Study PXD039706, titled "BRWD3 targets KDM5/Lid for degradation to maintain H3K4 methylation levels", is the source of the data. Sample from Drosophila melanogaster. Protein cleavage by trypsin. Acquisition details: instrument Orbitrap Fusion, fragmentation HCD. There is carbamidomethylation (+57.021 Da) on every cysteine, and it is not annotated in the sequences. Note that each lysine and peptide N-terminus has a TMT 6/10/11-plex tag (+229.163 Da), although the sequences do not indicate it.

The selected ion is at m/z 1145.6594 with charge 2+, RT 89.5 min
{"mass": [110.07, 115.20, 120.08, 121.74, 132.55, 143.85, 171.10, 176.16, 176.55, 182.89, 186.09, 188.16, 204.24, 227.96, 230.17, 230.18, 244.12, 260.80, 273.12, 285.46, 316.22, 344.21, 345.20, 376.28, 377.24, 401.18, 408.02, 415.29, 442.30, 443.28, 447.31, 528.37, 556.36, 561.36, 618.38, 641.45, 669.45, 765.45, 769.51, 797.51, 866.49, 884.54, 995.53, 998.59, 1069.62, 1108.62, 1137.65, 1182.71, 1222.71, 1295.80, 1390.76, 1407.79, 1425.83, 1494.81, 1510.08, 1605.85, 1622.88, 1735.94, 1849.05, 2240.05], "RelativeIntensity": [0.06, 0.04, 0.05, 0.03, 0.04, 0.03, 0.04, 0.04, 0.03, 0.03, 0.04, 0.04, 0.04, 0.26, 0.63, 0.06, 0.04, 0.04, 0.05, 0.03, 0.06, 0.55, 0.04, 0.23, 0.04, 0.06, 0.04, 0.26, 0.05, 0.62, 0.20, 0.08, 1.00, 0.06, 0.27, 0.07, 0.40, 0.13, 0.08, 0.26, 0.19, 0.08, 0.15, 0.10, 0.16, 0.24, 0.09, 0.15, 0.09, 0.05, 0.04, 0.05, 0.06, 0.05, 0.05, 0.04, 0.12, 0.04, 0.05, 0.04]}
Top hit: NVLIQSNAILETFGNAK
P(correct): 99%
Chemical formula: C97[13C]8H174N24[15N]2O30 | Calculated mass: 2289.3098 Da | Mass error: -2.4 ppm | Explained intensity: 79% | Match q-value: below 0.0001 | Protein's organism: Drosophila melanogaster | Neutral mass: 2289.304 Da | Residues the ladder does not order: none
Interpreted peaks:
- 120.08: imm. F
- 186.09: int NA
- 230.17: tag ion
- 273.12: int SNA
- 316.22: a(1)
- 344.21: b(1)
- 376.28: y(1)
- 401.18: int QSNA
- 415.29: a(2)
- 443.28: b(2)
- 447.31: y(2)
- 528.37: a(3)
- 556.36: b(3)
- 561.36: y(3)
- 618.38: y(4)
- 641.45: a(4)
- 669.45: b(4)
- 765.45: y(5)
- 769.51: a(5)
- 797.51: b(5)
- 866.49: y(6)
- 884.54: b(6)
- 995.53: y(7)
- 998.59: b(7)
- 1069.62: b(8)
- 1108.62: y(8)
- 1182.71: b(9)
- 1295.80: b(10)
- 1407.79: b(11)-NH3